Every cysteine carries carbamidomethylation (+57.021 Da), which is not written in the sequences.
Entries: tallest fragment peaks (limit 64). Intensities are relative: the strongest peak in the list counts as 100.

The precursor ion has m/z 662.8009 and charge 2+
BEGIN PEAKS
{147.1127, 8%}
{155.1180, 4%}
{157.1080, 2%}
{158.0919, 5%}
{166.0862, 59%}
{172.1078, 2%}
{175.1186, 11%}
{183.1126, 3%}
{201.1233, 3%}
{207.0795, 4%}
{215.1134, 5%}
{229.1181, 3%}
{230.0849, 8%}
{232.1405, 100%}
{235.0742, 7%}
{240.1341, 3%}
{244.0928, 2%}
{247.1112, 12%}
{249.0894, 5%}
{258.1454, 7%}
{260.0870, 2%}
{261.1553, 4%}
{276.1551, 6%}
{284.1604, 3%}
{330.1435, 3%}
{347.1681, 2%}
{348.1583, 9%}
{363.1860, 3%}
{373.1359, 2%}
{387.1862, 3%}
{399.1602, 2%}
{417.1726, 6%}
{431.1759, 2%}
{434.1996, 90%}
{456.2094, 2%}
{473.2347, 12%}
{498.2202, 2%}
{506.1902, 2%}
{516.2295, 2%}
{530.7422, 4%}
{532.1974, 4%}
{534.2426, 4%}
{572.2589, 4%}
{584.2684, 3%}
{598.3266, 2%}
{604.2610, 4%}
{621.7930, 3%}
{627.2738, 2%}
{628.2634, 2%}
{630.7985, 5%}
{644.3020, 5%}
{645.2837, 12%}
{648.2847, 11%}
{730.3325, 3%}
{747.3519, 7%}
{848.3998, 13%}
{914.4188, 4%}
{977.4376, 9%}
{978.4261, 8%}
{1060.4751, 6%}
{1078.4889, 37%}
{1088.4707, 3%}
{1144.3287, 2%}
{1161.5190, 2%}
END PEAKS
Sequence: VM[Oxidation]TETVNEEEK
Conf.: 99%
Cleavages seen: 8 of 10
Source protein: Rap-GAP domain-containing protein (EHI_138990, B1N3Q0)
Protein's organism: Entamoeba histolytica
Measured neutral mass: 1323.587 Da
Assignments:
147.1127 → y(1)
276.1551 → y(2)
534.2426 → y(4)
648.2847 → y(5)
747.3519 → y(6)
848.3998 → y(7)
977.4376 → y(8)
1078.4889 → y(9)
247.1112 → b(2)
348.1583 → b(3)
258.1454 → y(2)-H2O
387.1862 → y(3)-H2O
516.2295 → y(4)-H2O
730.3325 → y(6)-NH3
1060.4751 → y(9)-H2O
530.7422 → y(9)-H2O++
1161.5190 → y(10)-CH4SO
604.2610 → y(10)-H2O++
183.1126 → b(2)-CH4SO
284.1604 → b(3)-CH4SO
630.7985 → precursor-CH4SO++
373.1359 → NEE internal

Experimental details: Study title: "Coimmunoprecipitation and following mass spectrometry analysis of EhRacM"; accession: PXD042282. organism=Entamoeba histolytica HM-1:IMSS. Sample details: strain: HM-1:IMSS; material: trophozoites; genotype: empty vector (pEhEx-HA mock); treatment: DSP crosslinking; medium: BIS medium; extract: anti-HA co-immunoprecipitation eluate. Enzyme used for proteolysis: trypsin. The instrument in this experiment was Orbitrap Fusion Lumos.